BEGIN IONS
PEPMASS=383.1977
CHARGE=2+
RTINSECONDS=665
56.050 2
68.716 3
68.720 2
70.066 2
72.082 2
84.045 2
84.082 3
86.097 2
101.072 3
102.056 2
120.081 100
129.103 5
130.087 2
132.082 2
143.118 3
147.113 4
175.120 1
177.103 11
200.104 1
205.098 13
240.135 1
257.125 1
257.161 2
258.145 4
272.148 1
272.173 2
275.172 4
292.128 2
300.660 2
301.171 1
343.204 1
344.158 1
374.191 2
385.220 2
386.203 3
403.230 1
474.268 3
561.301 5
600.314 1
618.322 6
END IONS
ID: FGSAQQK
Reliability: very strong
PTMs: none; Calculated monoisotopic mass: 764.3817 Da; Matched intensity: 88%; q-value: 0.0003; Organism: Mus musculus; Neutral mass: 764.381 Da; Stretches of unproven order: none
Identified fragments: 84.045 (imm. Q-NH3), 84.082 (imm. K-NH3), 101.072 (imm. Q), 120.081 (imm. F), 129.103 (y(1)-H2O), 130.087 (y(1)-NH3), 147.113 (y(1)), 177.103 (a(2)), 200.104 (internal-AQ), 205.098 (b(2)), 257.125 (internal-QQ), 257.161 (y(2)-H2O), 258.145 (y(2)-NH3), 272.148 (y(5)-H2O++), 275.172 (y(2)), 292.128 (b(3)), 300.660 (y(6)-H2O++), 344.158 (internal-GSAQ), 374.191 (precursor-H2O++), 385.220 (y(3)-H2O), 386.203 (y(3)-NH3), 403.230 (y(3)), 474.268 (y(4)), 561.301 (y(5)), 600.314 (y(6)-H2O), 618.322 (y(6))

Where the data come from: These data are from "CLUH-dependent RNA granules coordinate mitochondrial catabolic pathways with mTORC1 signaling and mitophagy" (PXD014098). Organism: Mus musculus. Experimental condition: material: primary hepatocytes; genotype: liver-specific Cluh knockout. Digestion protease: trypsin. Acquired on Q Exactive with HCD.